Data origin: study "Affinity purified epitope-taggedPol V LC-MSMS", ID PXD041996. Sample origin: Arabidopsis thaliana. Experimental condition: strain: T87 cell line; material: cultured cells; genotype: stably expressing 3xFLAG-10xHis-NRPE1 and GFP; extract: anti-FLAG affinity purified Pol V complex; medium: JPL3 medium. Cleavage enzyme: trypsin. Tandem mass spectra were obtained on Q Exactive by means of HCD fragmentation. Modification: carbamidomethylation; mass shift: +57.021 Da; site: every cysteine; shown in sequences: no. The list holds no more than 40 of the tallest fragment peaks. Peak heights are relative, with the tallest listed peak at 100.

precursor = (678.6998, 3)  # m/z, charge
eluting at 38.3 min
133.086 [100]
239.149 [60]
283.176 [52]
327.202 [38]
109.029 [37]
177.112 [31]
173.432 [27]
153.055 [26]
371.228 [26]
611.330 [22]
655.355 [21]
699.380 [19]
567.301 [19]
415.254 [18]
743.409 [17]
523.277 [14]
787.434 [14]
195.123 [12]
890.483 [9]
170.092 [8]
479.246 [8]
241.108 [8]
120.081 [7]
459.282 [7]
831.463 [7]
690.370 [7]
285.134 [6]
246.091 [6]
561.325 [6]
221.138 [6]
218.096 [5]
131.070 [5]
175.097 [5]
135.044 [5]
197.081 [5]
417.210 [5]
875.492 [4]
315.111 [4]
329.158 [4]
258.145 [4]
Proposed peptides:
1. NMSLLGLVSTQSLESVVEK (prob. 60%)
Measured neutral mass: 2033.078 Da
Annotated peaks:
890.483 → y(8)
690.370 → y(6)
246.091 → b(2)
561.325 → y(5)
218.096 → a(2)
315.111 → b(3)-H2O
258.145 → y(2)-H2O